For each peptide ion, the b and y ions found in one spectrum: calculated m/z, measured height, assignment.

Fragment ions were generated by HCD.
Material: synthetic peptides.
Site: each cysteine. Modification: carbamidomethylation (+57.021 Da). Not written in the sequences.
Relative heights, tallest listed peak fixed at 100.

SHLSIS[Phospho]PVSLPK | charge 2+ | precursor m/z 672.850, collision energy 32
147.113 | 14.0 = y1 / 225.098 | 100.0 = b2 / 244.166 | 64.0 = y2 / 338.182 | 41.0 = b3 / 357.250 | 10.0 = y3 /
425.214 | 12.0 = b4 / 444.282 | 12.0 = y4 / 538.298 | 3.0 = b5 / 629.334 | 7.0 = y11^2+ / 640.403 | 22.0 = y6 /
807.401 | 4.0 = y7 / 901.418 | 3.0 = b8 / 1007.517 | 14.0 = y9 / 1120.601 | 12.0 = y10

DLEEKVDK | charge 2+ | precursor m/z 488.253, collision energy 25
147.113 | 18.0 = y1 / 229.118 | 48.0 = b2 / 262.140 | 12.0 = y2 / 358.161 | 12.0 = b3 / 361.208 | 9.0 = y3 /
374.198 | 18.0 = y6^2+ / 430.740 | 47.0 = y7^2+ / 487.203 | 5.0 = b4 / 489.303 | 14.0 = y4 / 615.298 | 2.0 = b5 /
618.346 | 38.0 = y5 / 714.367 | 8.0 = b6 / 747.388 | 100.0 = y6 / 829.394 | 21.0 = b7

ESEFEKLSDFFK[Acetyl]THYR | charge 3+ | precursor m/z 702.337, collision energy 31
175.119 | 24.0 = y1 / 217.082 | 16.0 = b2 / 238.124 | 14.0 = y3^2+ / 288.648 | 14.0 = y4^2+ / 338.182 | 41.0 = y2 /
346.124 | 12.0 = b3 / 373.701 | 30.0 = y5^2+ / 447.235 | 28.0 = y6^2+ / 475.241 | 43.0 = y3 / 493.193 | 4.0 = b4 /
520.769 | 38.0 = y7^2+ / 533.240 | 3.0 = b9^2+ / 576.289 | 100.0 = y4 / 578.283 | 6.0 = y8^2+ / 621.799 | 29.0 = y9^2+ /
678.341 | 37.0 = y10^2+ / 742.388 | 53.0 = y11^2+ / 746.394 | 97.0 = y5 / 806.910 | 27.0 = y12^2+ / 863.415 | 10.0 = b7 /
880.444 | 36.0 = y13^2+ / 893.463 | 50.0 = y6 / 944.965 | 22.0 = y14^2+ / 988.481 | 19.0 = y15^2+ / 1040.531 | 28.0 = y7 /
1065.474 | 21.0 = b9 / 1155.558 | 15.0 = y8 / 1212.542 | 4.0 = b10 / 1242.590 | 36.0 = y9 / 1355.674 | 21.0 = y10 /
1359.610 | 10.0 = b11

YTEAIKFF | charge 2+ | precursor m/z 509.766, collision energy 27
166.086 | 100.0 = y1 / 265.118 | 57.0 = b2 / 313.155 | 20.0 = y2 / 394.161 | 7.0 = b3 / 428.234 | 9.0 = y7^2+ /
441.250 | 34.0 = y3 / 465.198 | 7.0 = b4 / 554.334 | 12.0 = y4 / 578.282 | 6.0 = b5 / 625.371 | 21.0 = y5 /
754.413 | 27.0 = y6

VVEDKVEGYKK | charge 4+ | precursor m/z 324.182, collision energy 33
147.113 | 100.0 = y1 / 199.144 | 14.0 = b2 / 219.639 | 6.0 = y3^2+ / 248.150 | 20.0 = y4^2+ / 275.208 | 69.0 = y2 /
362.205 | 5.0 = y6^2+ / 438.271 | 19.0 = y3 / 483.766 | 23.0 = y8^2+ / 495.293 | 68.0 = y4 / 548.288 | 16.0 = y9^2+ /
624.335 | 90.0 = y5 / 723.404 | 80.0 = y6 / 851.499 | 13.0 = y7

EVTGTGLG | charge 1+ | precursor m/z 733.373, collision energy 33
189.123 | 68.3 = y2 / 229.118 | 100.0 = b2 / 246.145 | 41.7 = y3 / 330.166 | 55.0 = b3 / 347.193 | 53.3 = y4 /
387.187 | 31.7 = b4 / 404.214 | 36.7 = y5 / 488.235 | 33.3 = b5 / 505.262 | 78.3 = y6 / 545.257 | 75.0 = b6 /
658.341 | 25.0 = b7

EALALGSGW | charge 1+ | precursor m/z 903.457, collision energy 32
201.087 | 27.0 = b2 / 205.097 | 26.0 = y1 / 262.119 | 35.0 = y2 / 314.171 | 100.0 = b3 / 349.151 | 19.0 = y3 /
385.208 | 96.0 = b4 / 406.172 | 19.0 = y4 / 498.292 | 14.0 = b5 / 519.256 | 36.0 = y5 / 590.293 | 11.0 = y6

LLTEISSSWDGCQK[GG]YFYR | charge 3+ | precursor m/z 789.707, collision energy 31
175.119 | 36.0 = y1 / 227.175 | 100.0 = b2 / 243.129 | 11.0 = y3^2+ / 328.223 | 19.0 = b3 / 338.182 | 45.0 = y2 /
457.266 | 27.0 = b4 / 485.251 | 71.0 = y3 / 589.774 | 6.0 = y7^2+ / 618.285 | 18.0 = y8^2+ / 648.314 | 86.0 = y4 /
675.798 | 16.0 = y9^2+ / 768.838 | 26.0 = y10^2+ / 812.354 | 23.0 = y11^2+ / 855.870 | 46.0 = y12^2+ / 890.452 | 48.0 = y5 /
899.386 | 98.0 = y13^2+ / 955.928 | 56.0 = y14^2+ / 1018.510 | 42.0 = y6 / 1020.449 | 19.0 = y15^2+ / 1070.973 | 40.0 = y16^2+ /
1235.563 | 94.0 = y8 / 1350.590 | 86.0 = y9 / 1623.701 | 11.0 = y11 / 1710.733 | 8.0 = y12 / 1797.765 | 8.0 = y13 /
1910.849 | 7.0 = y14